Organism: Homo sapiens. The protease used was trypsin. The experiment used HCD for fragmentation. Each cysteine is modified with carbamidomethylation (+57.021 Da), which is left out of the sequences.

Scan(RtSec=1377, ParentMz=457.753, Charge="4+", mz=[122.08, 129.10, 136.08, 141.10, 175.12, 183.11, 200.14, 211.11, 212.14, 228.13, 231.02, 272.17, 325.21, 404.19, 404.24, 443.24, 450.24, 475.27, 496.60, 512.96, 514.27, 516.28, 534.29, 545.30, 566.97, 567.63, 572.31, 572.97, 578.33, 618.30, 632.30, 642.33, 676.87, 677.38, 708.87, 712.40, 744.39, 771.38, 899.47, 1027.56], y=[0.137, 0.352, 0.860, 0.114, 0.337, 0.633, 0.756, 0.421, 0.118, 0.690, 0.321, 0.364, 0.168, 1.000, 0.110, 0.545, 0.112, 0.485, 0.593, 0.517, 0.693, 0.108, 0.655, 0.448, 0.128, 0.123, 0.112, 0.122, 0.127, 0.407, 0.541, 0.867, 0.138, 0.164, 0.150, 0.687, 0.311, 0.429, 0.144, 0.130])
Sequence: LNIANM(ox)KKKEGAAGNPR
Probability: 0.99
Monoisotopic mass: 1826.9785 Da | Cleavages seen: 13 of 16 | Measured neutral mass: 1826.983 Da
Marked peaks: 642.33 (y7) | 200.14 (a2) | 514.27 (y5) | 228.13 (b2) | 712.40 (y14-CH4SO(2+)) | 534.29 (y15(3+)) | 496.60 (y14(3+)) | 443.24 (y4) | 771.38 (y8) | 211.11 (b2-NH3) | 272.17 (y2) | 175.12 (y1) | 744.39 (y14(2+)) | 677.38 (y13-CH4SO(2+)+i) | 708.87 (y13(2+)) | 899.47 (y9) | 676.87 (y13-CH4SO(2+)) | 1027.56 (y10) | 578.33 (y11(2+)) | 450.24 (y9(2+)) | 572.31 (y16(3+))